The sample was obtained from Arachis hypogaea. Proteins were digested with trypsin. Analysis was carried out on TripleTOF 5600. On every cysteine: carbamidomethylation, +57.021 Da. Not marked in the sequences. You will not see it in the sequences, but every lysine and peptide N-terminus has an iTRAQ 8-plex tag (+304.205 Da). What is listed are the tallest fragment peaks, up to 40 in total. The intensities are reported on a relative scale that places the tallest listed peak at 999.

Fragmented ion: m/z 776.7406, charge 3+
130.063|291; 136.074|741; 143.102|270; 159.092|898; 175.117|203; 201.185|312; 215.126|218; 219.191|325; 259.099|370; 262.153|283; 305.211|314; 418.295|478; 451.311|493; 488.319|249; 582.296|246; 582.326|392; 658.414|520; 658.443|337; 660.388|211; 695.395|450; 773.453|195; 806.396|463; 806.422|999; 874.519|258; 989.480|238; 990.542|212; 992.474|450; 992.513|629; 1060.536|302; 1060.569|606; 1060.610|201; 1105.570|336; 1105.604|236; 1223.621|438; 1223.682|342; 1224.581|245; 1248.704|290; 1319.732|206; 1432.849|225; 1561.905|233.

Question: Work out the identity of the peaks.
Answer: y1 +R at 175.12 | y2 +S at 262.15 | y4 +LI at 488.32 | y6 +GI at 658.41 | y7 +D at 773.45 | y10 +ADT at 1060.57 | y11 +Y at 1223.62 | b1 +I at 418.30 | b5 at 806.42 | b6 +W at 992.51 | b7 +L at 1105.57 | Y immonium at 136.07 | W immonium at 159.09 | cleaved tag at 305.21

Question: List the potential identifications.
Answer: ISDGEWLYADTDGILISR
Est. probability: 0.99
Alternatives: none found

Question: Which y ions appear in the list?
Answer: y1, y2, y4, y6, y7, y10 and y11.

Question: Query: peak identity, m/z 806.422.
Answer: m/z: 806.422 | Ion: b5 | Description: the first 5 residues (ISDGE), charge 1+

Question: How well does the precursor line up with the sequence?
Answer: The calculated m/z is 776.7390, so the error is +2.0 ppm.

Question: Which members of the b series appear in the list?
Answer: b1, b5, b6 and b7.